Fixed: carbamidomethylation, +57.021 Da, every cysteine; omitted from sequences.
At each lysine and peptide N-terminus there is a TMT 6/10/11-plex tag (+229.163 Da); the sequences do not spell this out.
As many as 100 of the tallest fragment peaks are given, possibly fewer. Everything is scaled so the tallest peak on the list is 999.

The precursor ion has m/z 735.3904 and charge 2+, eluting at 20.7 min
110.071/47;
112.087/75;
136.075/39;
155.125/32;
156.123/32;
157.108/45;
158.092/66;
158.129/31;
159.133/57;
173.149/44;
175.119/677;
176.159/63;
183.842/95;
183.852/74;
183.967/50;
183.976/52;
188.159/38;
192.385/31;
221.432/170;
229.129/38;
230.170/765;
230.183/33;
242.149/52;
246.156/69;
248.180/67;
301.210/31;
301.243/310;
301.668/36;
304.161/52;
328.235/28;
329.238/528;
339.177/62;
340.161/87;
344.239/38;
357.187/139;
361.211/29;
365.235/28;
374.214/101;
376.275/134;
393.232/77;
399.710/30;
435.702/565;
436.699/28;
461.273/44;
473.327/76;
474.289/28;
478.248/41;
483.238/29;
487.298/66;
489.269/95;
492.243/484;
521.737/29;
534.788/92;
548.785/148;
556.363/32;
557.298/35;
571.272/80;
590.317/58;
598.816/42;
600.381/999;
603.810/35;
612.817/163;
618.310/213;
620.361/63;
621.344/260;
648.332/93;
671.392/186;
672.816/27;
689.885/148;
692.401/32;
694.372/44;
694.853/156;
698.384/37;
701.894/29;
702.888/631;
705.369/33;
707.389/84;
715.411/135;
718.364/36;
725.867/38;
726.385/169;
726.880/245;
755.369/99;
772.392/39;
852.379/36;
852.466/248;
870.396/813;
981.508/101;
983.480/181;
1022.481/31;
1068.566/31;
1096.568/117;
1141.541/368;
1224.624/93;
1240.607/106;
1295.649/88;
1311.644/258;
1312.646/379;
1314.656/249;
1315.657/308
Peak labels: 175.119 -> y1, 246.156 -> y2, 374.214 -> y3, 487.298 -> y4, 600.381 -> y5, 715.411 -> y6, 852.466 -> y7, 981.508 -> y8, 1141.541 -> y9, 571.272 -> y9^2, 329.238 -> b1, 489.269 -> b2, 618.310 -> b3, 755.369 -> b4, 870.396 -> b5, 435.702 -> b5^2, 983.480 -> b6, 492.243 -> b6^2, 1096.568 -> b7, 548.785 -> b7^2, 1224.624 -> b8, 612.817 -> b8^2, 1295.649 -> b9, 648.332 -> b9^2, 157.108 -> y1-H2O, 158.092 -> y1-NH3, 229.129 -> y2-NH3, 357.187 -> y3-NH3, 698.384 -> y6-NH3, 852.379 -> b5-H2O, 483.238 -> b6-H2O^2, 603.810 -> b8-H2O^2, 301.243 -> a1, 461.273 -> a2, 590.317 -> a3, 1068.566 -> a7, 726.385 -> p-H2O^2, 726.880 -> p-NH3^2, 242.149 -> internal IQ, 110.071 -> imm H, 112.087 -> imm R-NH3, 230.170 -> cleaved tag
Likeliest peptide: VCEHDLIQAR (0.99)
Theoretical neutral mass: 1468.7659 Da | Mass error: +0.2 ppm | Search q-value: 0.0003 | Measured neutral mass: 1468.766 Da

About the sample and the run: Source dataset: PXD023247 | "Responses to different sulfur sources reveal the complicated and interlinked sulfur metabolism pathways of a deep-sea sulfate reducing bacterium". organism=Oceanidesulfovibrio marinus. Recorded for this sample: run type: fraction series; strain: CS1; material: cells. Proteins were subjected to digestion with trypsin. Instrument: Q Exactive Plus (fragmentation by HCD).